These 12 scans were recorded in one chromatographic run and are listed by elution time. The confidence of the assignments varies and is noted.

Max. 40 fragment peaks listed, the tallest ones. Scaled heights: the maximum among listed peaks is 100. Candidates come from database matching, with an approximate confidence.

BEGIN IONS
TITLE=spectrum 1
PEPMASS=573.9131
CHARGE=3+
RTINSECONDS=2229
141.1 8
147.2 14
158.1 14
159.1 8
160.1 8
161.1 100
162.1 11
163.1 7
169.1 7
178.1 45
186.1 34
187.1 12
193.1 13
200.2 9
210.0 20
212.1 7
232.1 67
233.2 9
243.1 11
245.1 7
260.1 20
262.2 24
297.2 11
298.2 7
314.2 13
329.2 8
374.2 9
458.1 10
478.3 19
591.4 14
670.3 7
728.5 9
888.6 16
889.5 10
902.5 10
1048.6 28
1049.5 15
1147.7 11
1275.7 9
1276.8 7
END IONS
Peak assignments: 147.2 = y1, 262.2 = y2, 478.3 = y4, 591.4 = y5, 728.5 = y6, 888.6 = y7, 297.2 = y7 3+, 1048.6 = y8, 1147.7 = y9, 1275.7 = y11, 260.1 = b2, 374.2 = b3, 245.1 = y2-NH3, 161.1 = a1, 232.1 = a2, 889.5 = y7 iso1, 1049.5 = y8 iso1, 1276.8 = y11 iso1
Matches: {"[Carbamidomethyl]-MANAGAVC[Carbamidomethyl]C[Carbamidomethyl]HLSEDK": "favoured, 65%", "M[Carbamidomethyl]ANAGAVC[Carbamidomethyl]C[Carbamidomethyl]HLSEDK": "outside chance, 5%"}
Too few site-determining ions to place the modification firmly.
Observed mass: 1718.717 Da

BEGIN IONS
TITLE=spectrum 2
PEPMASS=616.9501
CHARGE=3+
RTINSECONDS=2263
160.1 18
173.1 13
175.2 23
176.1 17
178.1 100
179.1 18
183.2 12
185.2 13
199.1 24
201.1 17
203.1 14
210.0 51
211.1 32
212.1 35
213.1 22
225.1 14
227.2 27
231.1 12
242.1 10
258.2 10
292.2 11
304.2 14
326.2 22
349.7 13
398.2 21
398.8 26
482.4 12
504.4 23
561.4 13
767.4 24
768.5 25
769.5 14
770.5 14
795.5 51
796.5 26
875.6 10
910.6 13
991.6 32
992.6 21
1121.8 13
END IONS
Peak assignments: 175.2 = y1, 304.2 = y2, 349.7 = y5 2+, 795.5 = y6, 398.2 = y6 2+, 212.1 = b3, 796.5 = y6 iso1
Matches: {"GGPETEASPLDPH[Carbamidomethyl]AEER": "outside chance, 25%", "GGPETEASPLDPHAE[Carbamidomethyl]ER": "outside chance, 10%"}
Too few site-determining ions to place the modification firmly.
Observed mass: 1847.828 Da

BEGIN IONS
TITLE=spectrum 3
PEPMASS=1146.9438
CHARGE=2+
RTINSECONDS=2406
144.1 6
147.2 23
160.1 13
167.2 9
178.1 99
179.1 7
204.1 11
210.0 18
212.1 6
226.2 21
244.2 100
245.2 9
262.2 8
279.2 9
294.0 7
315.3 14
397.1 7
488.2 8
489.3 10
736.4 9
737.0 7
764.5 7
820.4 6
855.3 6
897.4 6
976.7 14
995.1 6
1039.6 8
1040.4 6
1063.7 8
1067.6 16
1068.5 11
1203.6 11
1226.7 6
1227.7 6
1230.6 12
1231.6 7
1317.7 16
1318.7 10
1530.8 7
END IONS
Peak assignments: 147.2 = y1, 244.2 = y2, 315.3 = y3, 764.5 = y7, 976.7 = y9, 1063.7 = y10, 1226.7 = y11, 1067.6 = b8, 1230.6 = b9, 1317.7 = b10, 226.2 = y2-H2O, 1039.6 = a8, 1068.5 = b8 iso1, 1227.7 = y11 iso1, 1231.6 = b9 iso1, 1318.7 = b10 iso1
Matches: {"AAYDYC[Carbamidomethyl]EH[Carbamidomethyl]YSPDC[Carbamidomethyl]DSSAPK": "uncertain, 45%", "[Carbamidomethyl]-AAYDYC[Carbamidomethyl]EHYSPDC[Carbamidomethyl]DSSAPK": "outside chance, 15%", "AAYDYC[Carbamidomethyl]E[Carbamidomethyl]HYSPDC[Carbamidomethyl]DSSAPK": "outside chance, 10%"}
Too few site-determining ions to place the modification firmly.
Observed mass: 2291.873 Da

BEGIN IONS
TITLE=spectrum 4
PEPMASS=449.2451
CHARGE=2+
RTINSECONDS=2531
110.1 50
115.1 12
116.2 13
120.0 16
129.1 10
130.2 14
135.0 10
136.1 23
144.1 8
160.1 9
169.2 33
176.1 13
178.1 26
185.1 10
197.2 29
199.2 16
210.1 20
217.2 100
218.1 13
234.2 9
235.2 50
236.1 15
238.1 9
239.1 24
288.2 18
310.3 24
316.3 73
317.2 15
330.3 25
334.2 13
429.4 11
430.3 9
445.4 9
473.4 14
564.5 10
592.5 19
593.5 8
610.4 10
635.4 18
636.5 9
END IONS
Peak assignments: 120.0 = y1, 217.2 = y2, 288.2 = y3, 564.5 = y5, 235.2 = b2, 334.2 = b3, 610.4 = b5, 199.2 = y2-H2O, 316.3 = b3-H2O, 429.4 = b4-H2O, 592.5 = b5-H2O, 136.1 = immonium Y, 593.5 = b5-H2O iso1
Matches: {"HPVLYAPT": "secure, 98%"}
Modifications: none
Precursor error: +0.0 ppm
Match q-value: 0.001
Observed mass: 896.476 Da

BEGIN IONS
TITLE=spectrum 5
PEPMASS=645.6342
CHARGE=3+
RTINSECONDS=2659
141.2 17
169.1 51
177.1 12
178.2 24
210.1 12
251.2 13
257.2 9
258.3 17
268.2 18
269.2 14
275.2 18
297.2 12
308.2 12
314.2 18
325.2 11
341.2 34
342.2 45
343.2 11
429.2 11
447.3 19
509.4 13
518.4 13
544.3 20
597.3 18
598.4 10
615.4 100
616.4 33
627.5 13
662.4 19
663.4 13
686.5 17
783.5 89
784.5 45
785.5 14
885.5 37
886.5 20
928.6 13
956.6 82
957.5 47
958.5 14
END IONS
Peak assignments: 275.2 = y2, 447.3 = y4, 518.4 = y5, 615.4 = y6, 686.5 = y7, 783.5 = y8, 342.2 = b2, 885.5 = b7, 956.6 = b8, 257.2 = y2-H2O, 258.3 = y2-NH3, 429.2 = y4-H2O, 314.2 = a2, 616.4 = y6 iso1, 784.5 = y8 iso1, 886.5 = b7 iso1, 957.5 = b8 iso1
Matches: {"FH[Carbamidomethyl]PDTDDAPVPAPAGDQK": "uncertain, 45%", "[Carbamidomethyl]-FHPDTDDAPVPAPAGDQK": "outside chance, 30%"}
Too few site-determining ions to place the modification firmly.
Observed mass: 1933.881 Da

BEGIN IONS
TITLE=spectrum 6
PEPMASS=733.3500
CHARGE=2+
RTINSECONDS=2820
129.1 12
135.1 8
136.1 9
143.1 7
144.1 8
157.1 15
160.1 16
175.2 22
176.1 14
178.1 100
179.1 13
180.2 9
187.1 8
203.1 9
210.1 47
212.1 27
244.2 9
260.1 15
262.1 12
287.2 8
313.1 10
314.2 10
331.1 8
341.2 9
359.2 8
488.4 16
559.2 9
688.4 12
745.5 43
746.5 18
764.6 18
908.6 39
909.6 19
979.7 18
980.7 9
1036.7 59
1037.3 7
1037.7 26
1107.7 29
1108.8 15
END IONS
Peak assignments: 175.2 = y1, 488.4 = y4, 688.4 = y6, 745.5 = y7, 908.6 = y8, 979.7 = y9, 1036.7 = y10, 1107.7 = y11, 157.1 = b2, 244.2 = b3, 359.2 = b4, 287.2 = y2-NH3, 341.2 = b4-H2O, 129.1 = a2, 331.1 = a4, 136.1 = immonium Y, 746.5 = y7 iso1, 909.6 = y8 iso1, 980.7 = y9 iso1, 1108.8 = y11 iso1
Matches: {"VGSN[Deamidated]AGAYGAEALER": "secure, 98%"}
Modifications: deamidation on N4
Precursor error: +0.7 ppm
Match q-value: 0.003
Observed mass: 1464.685 Da

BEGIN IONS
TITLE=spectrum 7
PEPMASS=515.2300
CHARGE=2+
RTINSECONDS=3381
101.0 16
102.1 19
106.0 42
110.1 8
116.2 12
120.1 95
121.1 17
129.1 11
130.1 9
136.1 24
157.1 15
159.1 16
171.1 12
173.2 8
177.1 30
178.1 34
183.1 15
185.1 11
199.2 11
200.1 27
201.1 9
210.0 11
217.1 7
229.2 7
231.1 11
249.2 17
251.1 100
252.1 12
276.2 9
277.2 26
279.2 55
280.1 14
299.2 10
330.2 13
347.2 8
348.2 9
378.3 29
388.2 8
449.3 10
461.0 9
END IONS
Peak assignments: 106.0 = y1, 177.1 = y2, 279.2 = b2, 378.3 = b3, 449.3 = b4, 251.1 = a2, 120.1 = immonium F, 136.1 = immonium Y
Matches: {"DYVAQFEAS": "secure, 98%"}
Modifications: none
Precursor error: +0.3 ppm
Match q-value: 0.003
Observed mass: 1028.445 Da

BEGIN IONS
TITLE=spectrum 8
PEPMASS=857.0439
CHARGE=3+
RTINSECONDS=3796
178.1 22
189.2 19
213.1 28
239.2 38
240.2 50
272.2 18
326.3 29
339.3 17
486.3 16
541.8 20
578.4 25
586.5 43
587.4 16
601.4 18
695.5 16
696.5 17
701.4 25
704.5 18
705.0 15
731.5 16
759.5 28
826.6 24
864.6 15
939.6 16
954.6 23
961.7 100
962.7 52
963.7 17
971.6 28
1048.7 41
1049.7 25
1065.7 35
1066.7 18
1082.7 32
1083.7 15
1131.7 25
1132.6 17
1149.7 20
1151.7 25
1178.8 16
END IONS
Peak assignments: 586.5 = y5, 701.4 = y6, 1048.7 = y9, 704.5 = b6, 1131.7 = y10-H2O, 272.2 = y2 or b3, 864.6 = y7 or b7, 961.7 = y8 or b8, 1149.7 = y10 or y19 2+, 587.4 = y5 iso1, 1049.7 = y9 iso1, 1132.6 = y10-H2O iso1
Matches: {"SAIIM[Carbamidomethyl]MC[Carbamidomethyl]PDC[Carbamidomethyl]PSTSPYDLSNPR": "outside chance, 15%", "[Carbamidomethyl]-SAIIMMC[Carbamidomethyl]PDC[Carbamidomethyl]PSTSPYDLSNPR": "outside chance, 15%", "SAIIMM[Carbamidomethyl]C[Carbamidomethyl]PDC[Carbamidomethyl]PSTSPYDLSNPR": "outside chance, 10%"}
Too few site-determining ions to place the modification firmly.
Observed mass: 2568.110 Da

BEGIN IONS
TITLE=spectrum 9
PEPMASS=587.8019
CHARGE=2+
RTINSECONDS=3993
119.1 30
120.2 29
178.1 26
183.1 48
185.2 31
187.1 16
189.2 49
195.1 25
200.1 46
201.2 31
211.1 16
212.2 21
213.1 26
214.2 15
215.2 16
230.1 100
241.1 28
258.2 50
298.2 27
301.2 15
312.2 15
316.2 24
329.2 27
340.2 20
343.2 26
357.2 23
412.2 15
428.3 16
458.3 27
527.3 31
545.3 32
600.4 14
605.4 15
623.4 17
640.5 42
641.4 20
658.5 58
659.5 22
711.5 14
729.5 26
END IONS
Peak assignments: 189.2 = y2, 230.1 = b2, 343.2 = b3, 458.3 = b4, 545.3 = b5, 658.5 = b6, 729.5 = b7, 301.2 = y3-NH3, 428.3 = y4-H2O, 212.2 = b2-H2O, 213.1 = b2-NH3, 527.3 = b5-H2O, 711.5 = b7-H2O, 659.5 = b6 iso1
Matches: {"TQLDSLAQEVA": "secure, 99%"}
Modifications: none
Precursor error: +1.3 ppm
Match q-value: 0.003
Observed mass: 1173.589 Da

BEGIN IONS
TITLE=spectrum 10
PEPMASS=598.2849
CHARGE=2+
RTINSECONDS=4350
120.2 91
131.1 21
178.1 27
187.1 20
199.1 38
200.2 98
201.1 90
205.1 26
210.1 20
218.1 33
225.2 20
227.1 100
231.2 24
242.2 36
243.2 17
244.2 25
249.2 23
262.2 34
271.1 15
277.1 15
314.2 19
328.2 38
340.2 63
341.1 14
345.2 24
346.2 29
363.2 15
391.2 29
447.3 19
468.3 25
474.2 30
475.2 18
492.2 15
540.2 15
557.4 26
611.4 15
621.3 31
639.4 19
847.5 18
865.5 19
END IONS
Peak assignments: 218.1 = y2, 557.4 = y5, 205.1 = b2, 262.2 = b3, 391.2 = b4, 639.4 = b6, 865.5 = b8, 200.2 = y2-H2O, 314.2 = y3-NH3, 187.1 = b2-H2O, 244.2 = b3-H2O, 621.3 = b6-H2O, 847.5 = b8-H2O, 363.2 = a4, 611.4 = a6
Matches: {"FGGEFTPELQA": "probable, 95%"}
Modifications: none
Precursor error: -0.4 ppm
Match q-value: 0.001
Observed mass: 1194.555 Da

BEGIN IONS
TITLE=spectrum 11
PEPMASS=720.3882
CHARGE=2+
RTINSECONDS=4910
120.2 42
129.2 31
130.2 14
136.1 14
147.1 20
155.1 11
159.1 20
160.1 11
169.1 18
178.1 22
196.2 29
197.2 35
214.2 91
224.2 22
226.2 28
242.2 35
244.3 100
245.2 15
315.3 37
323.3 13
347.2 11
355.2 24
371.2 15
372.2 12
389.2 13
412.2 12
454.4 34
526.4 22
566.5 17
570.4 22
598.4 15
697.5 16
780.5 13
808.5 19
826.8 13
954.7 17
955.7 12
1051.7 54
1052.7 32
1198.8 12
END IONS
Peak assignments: 147.1 = y1, 244.3 = y2, 454.4 = y4, 697.5 = y6, 954.7 = y9, 1051.7 = y10, 1198.8 = y11, 242.2 = b2, 389.2 = b3, 129.2 = y1-H2O, 226.2 = y2-H2O, 808.5 = y7-H2O, 224.2 = b2-H2O, 371.2 = b3-H2O, 214.2 = a2, 526.4 = b5-NH3 or y10 2+, 120.2 = immonium F, 159.1 = immonium W, 955.7 = y9 iso1, 1052.7 = y10 iso1
Matches: {"QIFPGAEGWPLPK": "secure, 99%"}
Modifications: none
Precursor error: +0.7 ppm
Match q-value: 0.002
Observed mass: 1438.762 Da

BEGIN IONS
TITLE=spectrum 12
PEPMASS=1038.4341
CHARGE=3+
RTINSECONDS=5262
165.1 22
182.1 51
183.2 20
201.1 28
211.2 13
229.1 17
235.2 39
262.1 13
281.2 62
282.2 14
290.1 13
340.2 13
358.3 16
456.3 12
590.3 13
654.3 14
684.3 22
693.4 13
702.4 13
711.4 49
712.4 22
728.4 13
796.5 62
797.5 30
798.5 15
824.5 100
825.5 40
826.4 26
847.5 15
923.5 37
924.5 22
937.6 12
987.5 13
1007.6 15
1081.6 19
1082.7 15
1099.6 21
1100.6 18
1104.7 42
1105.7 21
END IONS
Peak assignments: 182.1 = y1, 281.2 = y2, 1007.6 = y9, 1104.7 = y10, 229.1 = b2, 358.3 = b3, 1099.6 = b9, 211.2 = b2-H2O, 340.2 = b3-H2O, 702.4 = b6-H2O, 1081.6 = b9-H2O, 201.1 = a2, 1082.7 = b9-H2O iso1, 1100.6 = b9 iso1, 1105.7 = y10 iso1
Matches: {"EVEC[Carbamidomethyl]TTYSEIC[Carbamidomethyl]TMEYLPHC[Carbamidomethyl]GSDGIVY": "uncertain, 45%", "EVEC[Carbamidomethyl]TTYSEIC[Carbamidomethyl]TMEYIPHC[Carbamidomethyl]GSDGIVY": "uncertain, 45%"}
Leucine and isoleucine cannot be told apart here.
Observed mass: 3112.280 Da

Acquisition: The proteins underwent trypsin digestion. The experiment used HCD for fragmentation. Fragment masses are of low resolution, good to about 0.5 m/z.